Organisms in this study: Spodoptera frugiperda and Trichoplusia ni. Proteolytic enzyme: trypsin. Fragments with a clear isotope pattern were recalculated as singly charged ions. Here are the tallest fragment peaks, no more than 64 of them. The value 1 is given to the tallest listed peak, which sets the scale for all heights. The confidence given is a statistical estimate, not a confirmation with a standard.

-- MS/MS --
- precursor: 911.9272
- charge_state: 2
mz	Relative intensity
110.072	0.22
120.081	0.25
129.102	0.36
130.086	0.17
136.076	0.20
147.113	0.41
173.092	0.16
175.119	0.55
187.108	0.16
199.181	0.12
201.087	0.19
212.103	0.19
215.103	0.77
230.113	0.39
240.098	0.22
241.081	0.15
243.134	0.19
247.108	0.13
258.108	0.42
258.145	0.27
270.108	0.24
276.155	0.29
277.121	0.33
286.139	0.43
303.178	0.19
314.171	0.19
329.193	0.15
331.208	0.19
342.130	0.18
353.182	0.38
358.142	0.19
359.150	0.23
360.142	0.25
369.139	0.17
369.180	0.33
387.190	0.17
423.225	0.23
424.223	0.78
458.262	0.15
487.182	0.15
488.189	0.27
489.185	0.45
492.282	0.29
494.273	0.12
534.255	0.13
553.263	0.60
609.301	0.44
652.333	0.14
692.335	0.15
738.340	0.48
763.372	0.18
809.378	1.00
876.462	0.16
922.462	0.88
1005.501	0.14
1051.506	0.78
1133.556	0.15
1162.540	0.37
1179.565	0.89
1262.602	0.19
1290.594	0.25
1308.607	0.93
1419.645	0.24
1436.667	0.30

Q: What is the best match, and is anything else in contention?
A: VDATQEQELAES[Formyl]YGVR (highly likely)

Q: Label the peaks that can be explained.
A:
imm. Y: 136.08
internal-AT: 173.09
y1: 175.12
a2: 187.11
internal-AE: 201.09
internal-TQ-H2O: 212.10
b2: 215.10
internal-TQ: 230.11
internal-QE-H2O: 240.10
internal-EL: 243.13
internal-QE: 258.11
a3: 258.15
b3: 286.14
internal-ELA: 314.17
y3: 331.21
b4-H2O: 369.18
b4: 387.19
y4: 494.27
y5: 609.30
y6: 738.34
y7: 809.38
y8: 922.46
y9: 1051.51
y10-NH3: 1162.54
y10: 1179.57
y11-H2O: 1290.59
y11: 1308.61
y12-NH3: 1419.65
y12: 1436.67